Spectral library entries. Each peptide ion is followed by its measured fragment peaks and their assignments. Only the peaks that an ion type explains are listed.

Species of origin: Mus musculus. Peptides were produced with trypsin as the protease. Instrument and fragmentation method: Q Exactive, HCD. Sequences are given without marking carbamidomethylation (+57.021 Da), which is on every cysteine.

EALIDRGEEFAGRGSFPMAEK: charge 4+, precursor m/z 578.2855
201.123(77) = internal ID-CO, 229.119(96) = internal ID,
258.145(109) = y2-H2O, 276.156(100) = y2,
347.193(95) = y3, 458.199(77) = internal DRGE,
540.269(75) = y10^2+, 575.287(114) = y5,
575.788(188) = y11^2+, 590.287(197) = y16^3+,
628.629(999) = y17^3+, 649.322(222) = y12^2+,
666.324(918) = y18^3+, 704.019(404) = y19^3+,
713.844(122) = y13^2+, 727.696(87) = y20^3+,
866.432(111) = b8-H2O, 982.472(67) = b18^2+,
995.481(114) = b9-H2O
Confidence in the match: very strong